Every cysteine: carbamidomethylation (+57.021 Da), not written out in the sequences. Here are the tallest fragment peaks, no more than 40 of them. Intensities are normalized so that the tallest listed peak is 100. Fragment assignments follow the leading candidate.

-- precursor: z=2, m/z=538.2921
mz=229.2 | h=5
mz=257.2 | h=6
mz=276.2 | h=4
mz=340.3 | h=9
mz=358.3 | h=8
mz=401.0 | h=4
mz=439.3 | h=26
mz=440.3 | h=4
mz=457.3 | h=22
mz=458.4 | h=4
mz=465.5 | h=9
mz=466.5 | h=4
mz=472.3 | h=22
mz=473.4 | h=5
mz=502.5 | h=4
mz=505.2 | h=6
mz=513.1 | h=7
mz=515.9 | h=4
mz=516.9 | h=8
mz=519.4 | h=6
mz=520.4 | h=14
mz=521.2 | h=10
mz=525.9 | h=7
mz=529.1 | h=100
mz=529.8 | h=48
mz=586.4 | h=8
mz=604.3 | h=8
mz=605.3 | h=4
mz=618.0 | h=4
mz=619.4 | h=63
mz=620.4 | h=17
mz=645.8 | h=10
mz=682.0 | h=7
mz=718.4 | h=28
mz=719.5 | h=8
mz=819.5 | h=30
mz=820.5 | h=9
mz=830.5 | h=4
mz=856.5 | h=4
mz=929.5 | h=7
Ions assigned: 472.3: y_4; 619.4: y_5; 718.4: y_6; 819.5: y_7; 257.2: b_4; 358.3: b_5; 457.3: b_6; 604.3: b_7; 830.5: b_9; 929.5: b_10; 465.5: y_9-H2O 2+; 340.3: b_5-H2O; 439.3: b_6-H2O; 586.4: b_7-H2O; 529.1: precursor-H2O 2+; 440.3: b_6-H2O isotope; 458.4: b_6 isotope; 473.4: y_4 isotope; 605.3: b_7 isotope; 620.4: y_5 isotope; 719.5: y_6 isotope; 820.5: y_7 isotope
Matches:
* AGGATVFPEVK: 99%
Molecular formula: C49H78N12O15
Bonds covered: 6 of 10
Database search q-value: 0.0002
Precursor neutral mass: 1074.570 Da
Order taken from the database: A1-A4, P8-E9

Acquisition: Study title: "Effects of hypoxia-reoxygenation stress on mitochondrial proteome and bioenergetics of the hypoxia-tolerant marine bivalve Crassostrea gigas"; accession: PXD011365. The specimen is from Magallana gigas. Conditions of this sample: material: gill mitochondria; extract: phosphoprotein-enriched mitochondrial proteins. Cleaved with trypsin. Fragments were measured at unit resolution, so match them within 0.5 m/z.